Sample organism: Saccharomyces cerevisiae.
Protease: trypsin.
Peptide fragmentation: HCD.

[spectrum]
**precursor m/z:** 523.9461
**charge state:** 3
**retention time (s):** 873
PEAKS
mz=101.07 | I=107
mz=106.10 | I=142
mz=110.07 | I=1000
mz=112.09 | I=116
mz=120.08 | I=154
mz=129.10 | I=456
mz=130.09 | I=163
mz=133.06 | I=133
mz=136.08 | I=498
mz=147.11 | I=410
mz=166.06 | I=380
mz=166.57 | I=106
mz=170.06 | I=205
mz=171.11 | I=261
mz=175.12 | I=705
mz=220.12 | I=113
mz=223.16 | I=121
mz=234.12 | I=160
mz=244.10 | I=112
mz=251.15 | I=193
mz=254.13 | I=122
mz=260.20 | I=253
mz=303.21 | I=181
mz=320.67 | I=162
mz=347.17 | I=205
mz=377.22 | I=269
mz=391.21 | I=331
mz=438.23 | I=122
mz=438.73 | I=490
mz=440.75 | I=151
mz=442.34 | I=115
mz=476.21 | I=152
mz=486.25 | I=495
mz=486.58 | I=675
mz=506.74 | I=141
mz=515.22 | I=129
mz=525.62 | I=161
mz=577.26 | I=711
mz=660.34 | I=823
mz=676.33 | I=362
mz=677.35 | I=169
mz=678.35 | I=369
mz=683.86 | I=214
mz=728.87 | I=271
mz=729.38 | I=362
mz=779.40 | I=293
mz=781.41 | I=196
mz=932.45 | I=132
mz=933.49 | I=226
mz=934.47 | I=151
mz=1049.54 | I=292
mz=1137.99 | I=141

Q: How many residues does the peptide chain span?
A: Number of residues: 13.

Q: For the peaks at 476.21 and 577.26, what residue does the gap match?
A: A difference of 101.05 is observed; it matches threonine (T), residue mass 101.05.

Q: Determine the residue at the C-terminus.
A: That is arginine (R).

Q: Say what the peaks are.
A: {"y1 +R": 175.12, "y3 +GD": 347.17, "y4 +E": 476.21, "y5 +T": 577.26, "y6 +V": 676.33, "y9 +PYL": 1049.54, "y11++ +NR": 660.34, "y12++ +H": 728.87, "y12+++": 486.25, "b2 +IH": 251.15, "b6": 781.41, "b6++": 391.21, "y8-H2O": 934.47, "a2": 223.16, "H immonium": 110.07, "R-NH3 immonium": 112.09, "Y immonium": 136.08, "y12+++ 13C": 486.58, "y12++ 13C": 729.38}

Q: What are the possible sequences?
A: IHNRPYLVTEGDR - 0.99